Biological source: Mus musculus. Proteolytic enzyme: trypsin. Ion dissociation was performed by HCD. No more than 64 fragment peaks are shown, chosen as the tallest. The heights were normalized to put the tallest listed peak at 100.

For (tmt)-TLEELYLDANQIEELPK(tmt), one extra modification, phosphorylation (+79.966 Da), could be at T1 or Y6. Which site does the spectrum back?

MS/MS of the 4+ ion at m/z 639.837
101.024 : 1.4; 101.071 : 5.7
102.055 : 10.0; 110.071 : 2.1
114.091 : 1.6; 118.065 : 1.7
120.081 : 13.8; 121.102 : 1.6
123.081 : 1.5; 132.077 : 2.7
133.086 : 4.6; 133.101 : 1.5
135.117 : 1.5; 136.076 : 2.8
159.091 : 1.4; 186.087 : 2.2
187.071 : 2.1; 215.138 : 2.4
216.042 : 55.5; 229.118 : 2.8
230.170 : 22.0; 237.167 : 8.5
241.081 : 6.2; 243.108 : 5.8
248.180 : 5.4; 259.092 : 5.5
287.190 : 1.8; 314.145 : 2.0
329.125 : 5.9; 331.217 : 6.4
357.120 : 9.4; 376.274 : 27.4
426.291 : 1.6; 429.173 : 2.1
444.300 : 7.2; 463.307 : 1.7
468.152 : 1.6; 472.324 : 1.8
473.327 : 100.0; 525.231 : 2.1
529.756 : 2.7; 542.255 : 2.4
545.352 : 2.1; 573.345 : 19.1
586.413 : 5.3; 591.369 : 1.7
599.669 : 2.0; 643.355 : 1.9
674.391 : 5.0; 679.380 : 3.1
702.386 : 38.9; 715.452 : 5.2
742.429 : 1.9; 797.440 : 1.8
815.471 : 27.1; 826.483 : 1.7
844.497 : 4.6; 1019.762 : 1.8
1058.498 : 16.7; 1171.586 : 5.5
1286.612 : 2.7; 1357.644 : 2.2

The peptide is (tmt)-TLEELY(ph)LDANQIEELPK(tmt), with the modification on Y6. Take b3 at 573.345, b4 at 702.386 and b5 at 815.471: this evidence fits Y6 and not T1.

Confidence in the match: 99%
Matched peaks:
  101.07 imm. Q
  102.06 imm. E
  136.08 imm. Y
  186.09 int. AN
  187.07 int. DA
  216.04 imm. Y(ph)
  229.12 int. LD
  230.17 cleaved tag
  237.17 y2++
  241.08 int. EE-H2O
  243.11 int. NQ
  259.09 int. EE
  314.15 int. ANQ
  329.13 int. LY(ph)-CO
  331.22 b1
  357.12 int. LY(ph)
  376.27 y1
  426.29 b2-H2O
  429.17 int. DANQ
  444.30 b2
  473.33 y2
  545.35 a3
  573.35 b3
  586.41 y3
  674.39 a4
  702.39 b4
  715.45 y4
  815.47 b5
  826.48 y5-H2O
  844.50 y5
  1058.50 b6
  1171.59 b7
  1286.61 b8
  1357.64 b9